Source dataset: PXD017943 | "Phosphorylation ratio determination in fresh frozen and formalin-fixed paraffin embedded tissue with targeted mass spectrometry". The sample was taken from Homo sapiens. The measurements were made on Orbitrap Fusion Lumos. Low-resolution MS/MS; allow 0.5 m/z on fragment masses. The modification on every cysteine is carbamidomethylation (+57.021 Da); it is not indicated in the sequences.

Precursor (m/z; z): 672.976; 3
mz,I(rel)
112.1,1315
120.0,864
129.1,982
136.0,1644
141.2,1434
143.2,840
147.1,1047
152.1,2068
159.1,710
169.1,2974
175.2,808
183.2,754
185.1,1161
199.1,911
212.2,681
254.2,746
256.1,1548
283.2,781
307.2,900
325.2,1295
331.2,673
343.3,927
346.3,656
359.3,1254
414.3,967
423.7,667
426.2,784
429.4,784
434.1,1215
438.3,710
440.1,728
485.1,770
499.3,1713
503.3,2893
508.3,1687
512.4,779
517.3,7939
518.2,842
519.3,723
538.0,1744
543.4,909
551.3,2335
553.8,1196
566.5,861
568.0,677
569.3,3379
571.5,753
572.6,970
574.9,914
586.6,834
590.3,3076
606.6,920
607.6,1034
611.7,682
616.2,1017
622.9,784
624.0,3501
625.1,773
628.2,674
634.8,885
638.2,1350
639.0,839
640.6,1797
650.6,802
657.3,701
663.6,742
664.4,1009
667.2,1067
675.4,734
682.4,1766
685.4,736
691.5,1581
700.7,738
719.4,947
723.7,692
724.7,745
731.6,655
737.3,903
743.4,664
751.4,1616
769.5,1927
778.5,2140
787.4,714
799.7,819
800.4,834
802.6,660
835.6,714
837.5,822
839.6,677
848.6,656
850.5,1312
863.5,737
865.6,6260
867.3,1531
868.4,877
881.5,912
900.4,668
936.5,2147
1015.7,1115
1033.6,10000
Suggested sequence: TS(ph)SESIISVPASSTSGSPSR
Match probability: 40%
Close rivals: TSS(ph)ESIISVPASSTSGSPSR 25%; T(ph)SSESIISVPASSTSGSPSR 20%; TSSES(ph)IISVPASSTSGSPSR 10%
Taxon: Homo sapiens
Assignments for the leading candidate: 175.2 (y1 +R) | 359.3 (y3 +PS) | 503.3 (y5 +GS) | 590.3 (y6 +S) | 691.5 (y7 +T) | 346.3 (y7++) | 778.5 (y8 +S) | 865.6 (y9 +S) | 936.5 (y10 +A) | 1033.6 (y11 +P) | 517.3 (y11++) | 723.7 (y15++) | 485.1 (b4) | 685.4 (b6 +SI) | 787.4 (b8-H3PO4) | 571.5 (b12-H3PO4++) | 657.3 (a6) | 640.6 (parent-H3PO4+++)